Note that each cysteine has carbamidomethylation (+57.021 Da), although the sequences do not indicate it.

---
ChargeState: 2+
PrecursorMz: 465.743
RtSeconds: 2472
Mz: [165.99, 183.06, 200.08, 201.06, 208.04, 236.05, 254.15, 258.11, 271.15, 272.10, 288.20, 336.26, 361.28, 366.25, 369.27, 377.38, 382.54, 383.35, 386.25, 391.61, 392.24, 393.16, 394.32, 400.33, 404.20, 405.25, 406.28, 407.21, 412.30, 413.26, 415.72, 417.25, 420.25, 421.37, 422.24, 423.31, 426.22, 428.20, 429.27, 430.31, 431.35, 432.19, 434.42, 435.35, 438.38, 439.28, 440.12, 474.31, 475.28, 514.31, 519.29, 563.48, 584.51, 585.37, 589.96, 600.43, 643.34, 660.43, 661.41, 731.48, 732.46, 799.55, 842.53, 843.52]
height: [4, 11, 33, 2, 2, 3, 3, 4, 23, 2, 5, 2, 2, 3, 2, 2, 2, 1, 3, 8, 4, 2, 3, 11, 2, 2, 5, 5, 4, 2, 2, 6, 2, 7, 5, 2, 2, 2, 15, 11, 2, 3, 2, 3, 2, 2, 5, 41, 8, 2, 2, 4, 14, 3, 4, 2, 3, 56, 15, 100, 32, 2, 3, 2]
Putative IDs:
#1 AQAWGERL (secure)
PTMs: none
Chemical formula: C41H63N13O12
Share of listed intensity explained: 71%
Source protein: Apolipoprotein E (APOE, P02649)
Protein's organism: Homo sapiens
Measured neutral mass: 929.471 Da
Peptide ends: one end was not made by the enzyme
Interpreted peaks: [(183.06, "b2-NH3"), (200.08, "b2"), (254.15, "b3-NH3"), (271.15, "b3"), (288.20, "y2"), (366.25, "y6²⁺"), (400.33, "b7²⁺ or y3-NH3"), (417.25, "y3"), (429.27, "a4"), (439.28, "b4-H2O"), (440.12, "b4-NH3"), (474.31, "y4"), (475.28, "y4 M+1"), (514.31, "b5"), (660.43, "y5"), (661.41, "y5 M+1"), (731.48, "y6"), (732.46, "y6 M+1")]

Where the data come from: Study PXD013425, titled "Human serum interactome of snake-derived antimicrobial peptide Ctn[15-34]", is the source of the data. Sample organism: Homo sapiens. Recorded for this sample: material: serum; extract: affinity purification. Proteolytic enzyme: trypsin. Instrument: LTQ Orbitrap Velos, CID. Expect fragment mass errors of up to 0.5 m/z.